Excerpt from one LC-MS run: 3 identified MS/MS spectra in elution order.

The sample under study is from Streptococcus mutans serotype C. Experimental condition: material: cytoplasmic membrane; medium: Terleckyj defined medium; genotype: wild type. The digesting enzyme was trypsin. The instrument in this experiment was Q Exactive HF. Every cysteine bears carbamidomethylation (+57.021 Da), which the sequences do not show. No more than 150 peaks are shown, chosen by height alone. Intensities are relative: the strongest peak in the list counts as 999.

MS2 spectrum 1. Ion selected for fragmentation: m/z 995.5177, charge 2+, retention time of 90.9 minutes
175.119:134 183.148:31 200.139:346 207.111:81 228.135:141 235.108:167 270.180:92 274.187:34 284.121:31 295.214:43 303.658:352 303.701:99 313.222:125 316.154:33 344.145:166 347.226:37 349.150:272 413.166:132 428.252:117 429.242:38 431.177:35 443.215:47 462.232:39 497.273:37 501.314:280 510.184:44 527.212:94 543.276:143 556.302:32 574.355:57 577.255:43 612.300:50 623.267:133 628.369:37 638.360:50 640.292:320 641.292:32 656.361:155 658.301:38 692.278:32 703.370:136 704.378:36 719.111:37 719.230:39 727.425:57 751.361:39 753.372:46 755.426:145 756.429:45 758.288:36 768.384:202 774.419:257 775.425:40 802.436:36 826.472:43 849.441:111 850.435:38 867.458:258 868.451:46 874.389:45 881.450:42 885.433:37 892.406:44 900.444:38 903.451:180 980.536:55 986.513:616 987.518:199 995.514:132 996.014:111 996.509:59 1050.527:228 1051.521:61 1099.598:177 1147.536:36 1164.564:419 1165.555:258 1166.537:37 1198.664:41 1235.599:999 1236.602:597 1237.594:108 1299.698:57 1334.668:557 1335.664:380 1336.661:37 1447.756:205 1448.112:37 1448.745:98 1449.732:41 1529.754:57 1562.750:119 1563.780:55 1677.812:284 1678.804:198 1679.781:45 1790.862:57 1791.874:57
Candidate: AKIDDLVANFEASDNIVR
Assignment confidence: confident
Modified residues: none; Chemical formula: C86H140N24O30; Taxon: Streptococcus mutans; Residues the ladder does not order: A1-K2, S13-D14, N15-I16
What each peak is:
y1	175.12
b2	200.14
int(NI)	228.14
y2	274.19
b3-H2O	295.21
b3	313.22
int(IDD)	344.15
b4	428.25
int(DDLV)	443.22
y4	501.31
b5	543.28
a6	628.37
b6-H2O	638.36
b6	656.36
y6	703.37
y6+i	704.38
b7	755.43
b7+i	756.43
y7	774.42
y7+i	775.43
b8	826.47
y8-H2O	885.43
y8	903.45
precursor-H2O²⁺	986.51
precursor²⁺	995.51
precursor²⁺+i	996.01
precursor²⁺+2i	996.51
y9	1050.53
y9+i	1051.52
y10-NH3	1147.54
y10	1164.56
y11	1235.60
y11+i	1236.60
y12	1334.67
y12+i	1335.66
y12+2i	1336.66
y13	1447.76
y15	1677.81
y15+i	1678.80

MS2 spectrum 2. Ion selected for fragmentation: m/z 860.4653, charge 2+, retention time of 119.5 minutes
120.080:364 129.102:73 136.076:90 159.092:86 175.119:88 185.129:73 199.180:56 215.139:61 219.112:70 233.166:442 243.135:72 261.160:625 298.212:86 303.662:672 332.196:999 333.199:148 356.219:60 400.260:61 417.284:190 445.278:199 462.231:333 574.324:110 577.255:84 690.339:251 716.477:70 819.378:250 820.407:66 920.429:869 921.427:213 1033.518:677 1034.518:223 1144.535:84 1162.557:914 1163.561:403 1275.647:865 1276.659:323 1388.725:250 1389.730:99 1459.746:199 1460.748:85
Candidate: LFALLEITELDESAR
Assignment confidence: confident
Modified residues: none; Chemical formula: C77H126N18O26; Taxon: Streptococcus mutans; Residues the ladder does not order: L1-F2, E12-A14
What each peak is:
F immonium	120.08
y1	175.12
int(AL)	185.13
int(IT)	215.14
int(FA)	219.11
a2	233.17
int(LE)	243.14
b2	261.16
int(ALL)	298.21
b3	332.20
b3+i	333.20
int(LLE)	356.22
a4	417.28
b4	445.28
y4	462.23
y5	577.26
y6	690.34
y7	819.38
y8	920.43
y8+i	921.43
y9	1033.52
y9+i	1034.52
y10-H2O	1144.54
y10	1162.56
y10+i	1163.56
y11	1275.65
y11+i	1276.66
y12	1388.73
y12+i	1389.73
y13	1459.75
y13+i	1460.75

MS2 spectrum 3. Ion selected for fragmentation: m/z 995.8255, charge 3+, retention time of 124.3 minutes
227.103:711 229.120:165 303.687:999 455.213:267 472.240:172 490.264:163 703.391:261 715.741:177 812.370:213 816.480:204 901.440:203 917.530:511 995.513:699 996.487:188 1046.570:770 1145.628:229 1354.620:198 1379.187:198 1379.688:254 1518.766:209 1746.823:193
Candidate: EVPELDDELAKDIDEEVETLDELKAK
Assignment confidence: probable
Modified residues: none; Chemical formula: C128H209N29O52; Taxon: Streptococcus mutans; Residues the ladder does not order: E1-V2, P3-E4, L5-D12, D14-E16, D21-K26
What each peak is:
int(PE)	227.10
b2	229.12
b4	455.21
int(KDID)	472.24
y6	703.39
y7	816.48
y8	917.53
y9	1046.57
y10	1145.63
b12	1354.62
y24²⁺	1379.19
y24²⁺+i	1379.69
y13	1518.77